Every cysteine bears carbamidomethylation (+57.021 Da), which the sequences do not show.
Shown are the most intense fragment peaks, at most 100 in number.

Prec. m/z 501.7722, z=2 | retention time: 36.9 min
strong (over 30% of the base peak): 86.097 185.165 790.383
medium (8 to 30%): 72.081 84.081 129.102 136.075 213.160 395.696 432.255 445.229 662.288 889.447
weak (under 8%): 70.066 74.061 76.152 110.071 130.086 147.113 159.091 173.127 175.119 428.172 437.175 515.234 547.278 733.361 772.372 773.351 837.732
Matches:
1. IVGWDREK | 99%
Mods: none
Calculated monoisotopic mass: 1001.5294 Da
Cleavages seen: 6 of 7
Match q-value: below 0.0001
Organism: Bacillus atrophaeus
Explained peaks: 147.113 -> y1 +K; 432.255 -> y3 +RE; 547.278 -> y4 +D; 733.361 -> y5 +W; 790.383 -> y6 +G; 395.696 -> y6^2; 889.447 -> y7 +V; 445.229 -> y7^2; 213.160 -> b2 +IV; 129.102 -> y1-H2O; 130.086 -> y1-NH3; 772.372 -> y6-H2O; 773.351 -> y6-NH3; 185.165 -> a2; 515.234 -> internal GWDR; 72.081 -> imm(V); 84.081 -> imm(K-NH3); 86.097 -> imm(L/I); 159.091 -> imm(W)

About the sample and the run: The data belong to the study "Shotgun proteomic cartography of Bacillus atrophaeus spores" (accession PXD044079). Biological source: Bacillus atrophaeus ATCC 9372. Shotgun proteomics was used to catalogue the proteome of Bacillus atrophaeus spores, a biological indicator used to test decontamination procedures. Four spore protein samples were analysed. The digest was prepared with trypsin. For these measurements the instrument was Q Exactive HF.